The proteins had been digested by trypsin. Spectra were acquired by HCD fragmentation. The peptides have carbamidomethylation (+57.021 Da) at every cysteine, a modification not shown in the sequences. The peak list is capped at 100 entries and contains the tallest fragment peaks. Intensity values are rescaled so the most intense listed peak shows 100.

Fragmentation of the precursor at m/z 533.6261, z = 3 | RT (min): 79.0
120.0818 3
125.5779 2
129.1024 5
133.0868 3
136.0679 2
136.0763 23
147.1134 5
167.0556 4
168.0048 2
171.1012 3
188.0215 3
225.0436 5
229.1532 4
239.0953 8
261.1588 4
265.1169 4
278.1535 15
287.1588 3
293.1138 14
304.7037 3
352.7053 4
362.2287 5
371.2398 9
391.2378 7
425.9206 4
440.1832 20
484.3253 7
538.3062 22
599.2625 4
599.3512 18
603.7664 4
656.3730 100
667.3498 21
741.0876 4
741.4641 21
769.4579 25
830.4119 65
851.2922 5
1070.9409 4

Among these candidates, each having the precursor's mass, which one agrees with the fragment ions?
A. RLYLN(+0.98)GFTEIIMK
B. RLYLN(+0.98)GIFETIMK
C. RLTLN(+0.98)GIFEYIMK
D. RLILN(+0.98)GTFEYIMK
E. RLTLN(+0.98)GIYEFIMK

It's E: RLTLN(+0.98)GIYEFIMK.

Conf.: confident, 99%
Labelled peaks:
120.08,F immonium
129.10,y1-H2O
136.08,Y immonium
147.11,y1
261.16,int(FI)
265.12,int(YE-CO)
278.15,y2
293.11,int(YE)
371.24,b3
391.24,y3
440.18,int(YEF)
484.33,b4
538.31,y4
599.35,b5
656.37,b6
667.35,y5
741.46,a7
769.46,b7
830.41,y6